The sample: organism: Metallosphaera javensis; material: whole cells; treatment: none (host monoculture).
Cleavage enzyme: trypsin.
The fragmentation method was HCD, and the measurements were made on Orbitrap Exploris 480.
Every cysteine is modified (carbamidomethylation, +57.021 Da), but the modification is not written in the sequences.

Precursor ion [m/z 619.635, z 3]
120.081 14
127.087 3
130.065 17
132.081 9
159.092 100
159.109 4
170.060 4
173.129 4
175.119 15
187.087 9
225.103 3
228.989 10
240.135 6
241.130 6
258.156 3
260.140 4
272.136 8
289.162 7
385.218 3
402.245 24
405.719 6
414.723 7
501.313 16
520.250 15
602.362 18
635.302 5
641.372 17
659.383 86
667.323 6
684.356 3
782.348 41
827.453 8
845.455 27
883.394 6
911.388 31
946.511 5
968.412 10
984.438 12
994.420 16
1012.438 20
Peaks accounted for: 120.081 -> F immonium, 159.092 -> W immonium, 175.119 -> y(1), 241.130 -> b(2)-NH3, 258.156 -> b(2), 272.136 -> y(2)-NH3, 289.162 -> y(2), 385.218 -> y(3)-NH3, 402.245 -> y(3), 414.723 -> y(7)-NH3 2+, 501.313 -> y(4), 520.250 -> b(4), 602.362 -> y(5), 641.372 -> y(6)-H2O, 659.383 -> y(6), 667.323 -> b(5), 782.348 -> b(6), 827.453 -> y(7)-H2O, 845.455 -> y(7), 883.394 -> a(7), 911.388 -> b(7), 946.511 -> y(8), 984.438 -> a(8), 994.420 -> b(8)-H2O, 1012.438 -> b(8)
Sequences that fit:
- TRFDFDETWGTVINR	confident
Modifications: none
Elemental formula: C83H121N23O26
Theoretical neutral mass: 1855.8853 Da
Share of listed intensity explained: 84%
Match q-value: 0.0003
Neutral mass: 1855.883 Da